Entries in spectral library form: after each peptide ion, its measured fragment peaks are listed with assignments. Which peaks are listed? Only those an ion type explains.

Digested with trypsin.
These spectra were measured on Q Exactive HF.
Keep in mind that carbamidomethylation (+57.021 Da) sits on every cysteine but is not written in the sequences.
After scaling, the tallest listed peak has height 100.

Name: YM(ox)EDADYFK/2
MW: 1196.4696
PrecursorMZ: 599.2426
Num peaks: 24
84.081 23 imm. K-NH3
120.081 32 imm. F
129.102 34 y(1)-H2O
136.076 100 imm. Y
147.113 25 y(1)
247.107 11 b(2)-CH4SO
294.181 12 y(2)
302.097 3 internal-DAD
311.106 6 b(2)
350.134 1 internal-ADY
431.140 3 internal-EDAD
457.244 8 y(3)
485.710 4 y(8)-CH4SO^2
517.711 2 y(8)^2
567.242 5 precursor-CH4SO^2
572.270 2 y(4)
643.307 5 y(5)
677.237 3 b(6)-CH4SO
758.333 6 y(6)
840.302 2 b(7)-CH4SO
869.366 3 y(7)-H2O
887.376 13 y(7)
970.413 4 y(8)-CH4SO
1034.414 3 y(8)
Estimated confidence: almost certain, 99%

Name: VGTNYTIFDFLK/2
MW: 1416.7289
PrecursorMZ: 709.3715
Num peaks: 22
120.081 100 imm. F
129.102 65 a(2)
136.076 79 imm. Y
147.113 32 y(1)
157.097 17 b(2)
187.144 15 internal-TI-CO
215.139 17 internal-TI
240.134 9 b(3)-H2O
258.144 8 b(3)
260.197 14 y(2)
278.113 4 internal-NY
354.176 3 b(4)-H2O
376.186 7 internal-IFD
407.265 12 y(3)
410.170 8 internal-FDF
477.231 2 internal-TIFD
522.292 10 y(4)
669.359 16 y(5)
782.444 16 y(6)
883.493 27 y(7)
1046.558 13 y(8)
1160.590 4 y(9)
Estimated confidence: almost certain, 99%

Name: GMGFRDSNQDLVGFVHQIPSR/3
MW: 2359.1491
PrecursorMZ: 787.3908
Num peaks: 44
175.119 25 y(1)
189.069 8 b(2)
228.134 15 y(4)-NH3^2
244.092 11 internal-QD
266.124 9 internal-HQ
342.177 10 y(3)-NH3
359.203 57 y(3)
365.192 6 internal-VHQ
369.206 38 y(6)^2
418.740 10 y(7)^2
472.288 25 y(4)
520.785 21 y(9)^2
546.214 8 b(10)-NH3^2
554.727 38 b(10)^2
570.322 10 y(10)^2
583.316 5 y(5)-NH3
600.346 46 y(5)
611.267 11 b(11)^2
626.863 7 y(11)^2
664.286 5 b(6)
689.314 6 b(13)^2
737.404 73 y(6)
836.473 31 y(7)
865.360 11 b(8)
880.909 5 b(16)^2
936.427 6 b(17)-NH3^2
944.940 13 b(17)^2
945.442 18 b(17)^2 M+1
983.545 15 y(8)
993.411 6 b(9)
1001.484 6 b(18)^2
1040.563 100 y(9)
1091.416 7 b(10)-NH3
1108.446 73 b(10)
1139.633 32 y(10)
1221.530 32 b(11)
1252.712 6 y(11)
1292.607 8 a(12)
1320.599 14 b(12)
1377.622 16 b(13)
1496.693 5 a(14)
1524.690 11 b(14)
1595.762 13 a(15)
1623.754 13 b(15)
Estimated confidence: almost certain, 99%

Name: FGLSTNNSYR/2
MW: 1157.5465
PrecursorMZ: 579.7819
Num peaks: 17
86.097 100 imm. L/I
120.081 46 imm. F
136.075 39 imm. Y
173.128 11 internal-LS-CO
175.119 15 y(1)
201.123 11 internal-LS
205.097 15 b(2)
258.144 3 internal-GLS
318.181 2 b(3)
408.188 1 y(3)-NH3
425.214 1 y(3)
539.256 3 y(4)
653.299 3 y(5)
754.346 9 y(6)
841.377 18 y(7)
954.461 4 y(8)
1011.483 5 y(9)
Estimated confidence: almost certain, 99%